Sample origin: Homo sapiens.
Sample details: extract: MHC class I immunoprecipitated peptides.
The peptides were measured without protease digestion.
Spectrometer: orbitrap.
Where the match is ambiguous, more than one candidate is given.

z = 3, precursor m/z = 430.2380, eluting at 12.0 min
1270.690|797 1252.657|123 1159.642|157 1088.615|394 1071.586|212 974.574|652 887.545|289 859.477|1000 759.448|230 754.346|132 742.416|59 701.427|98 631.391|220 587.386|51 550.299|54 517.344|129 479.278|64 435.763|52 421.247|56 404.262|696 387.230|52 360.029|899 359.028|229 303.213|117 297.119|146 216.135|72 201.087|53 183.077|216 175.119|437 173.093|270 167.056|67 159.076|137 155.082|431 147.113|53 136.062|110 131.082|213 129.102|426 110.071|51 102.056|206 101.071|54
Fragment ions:
- 101.071: immonium Q
- 102.056: a1
- 173.093: a2
- 175.119: y1
- 183.077: b2-H2O
- 201.087: b2
- 216.135: internal SK
- 297.119: b3-H2O
- 303.213: y2
- 387.230: y3-NH3
- 404.262: y3
- 435.763: y7-NH3++
- 479.278: y8-NH3++
- 517.344: y4
- 631.391: y5
- 742.416: y6-NH3
- 754.346: b7-H2O
- 759.448: y6
- 887.545: y7
- 974.574: y8
- 1071.586: y9-NH3
- 1088.615: y9
- 1159.642: y10
Best candidate: EANSKQNITKR, 99%
Modified residues: none; Elemental formula: C52H93N19O19; Calculated monoisotopic mass: 1287.6895 Da; Precursor mass error: +2.1 ppm; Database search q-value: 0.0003; Protein's organism: Homo sapiens; Residues the ladder does not order: none